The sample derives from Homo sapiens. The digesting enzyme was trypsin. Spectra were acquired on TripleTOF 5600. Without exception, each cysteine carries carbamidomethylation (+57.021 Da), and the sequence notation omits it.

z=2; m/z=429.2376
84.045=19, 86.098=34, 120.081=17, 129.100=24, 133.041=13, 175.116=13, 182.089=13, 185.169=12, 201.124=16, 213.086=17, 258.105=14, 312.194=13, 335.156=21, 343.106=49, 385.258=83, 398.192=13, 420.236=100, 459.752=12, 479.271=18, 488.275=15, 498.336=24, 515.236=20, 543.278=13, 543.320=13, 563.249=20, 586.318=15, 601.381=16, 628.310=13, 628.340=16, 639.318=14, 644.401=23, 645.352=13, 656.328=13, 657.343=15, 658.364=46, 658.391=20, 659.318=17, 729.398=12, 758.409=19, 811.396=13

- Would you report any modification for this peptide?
  No, none to report.

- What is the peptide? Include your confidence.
  - QACLPLR (high, 99%)

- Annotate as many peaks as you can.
  84.045 imm Q-NH3 | 86.098 imm L/I | 133.041 imm C(cam) | 175.116 y1 | 182.089 b2-H2O | 343.106 b3-NH3 | 385.258 y3 | 420.236 prec-H2O²⁺ | 498.336 y4 | 658.364 y5 | 729.398 y6

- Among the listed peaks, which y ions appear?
  y1, y3, y4, y5 and y6.

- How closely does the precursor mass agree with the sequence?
  The theoretical value, m/z 429.2367, yields a relative error of +2.0 ppm.

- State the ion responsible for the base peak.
  The signal at m/z 420.236 is annotated prec-H2O²⁺: the whole peptide after loss of water.

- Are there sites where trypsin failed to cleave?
  It has none.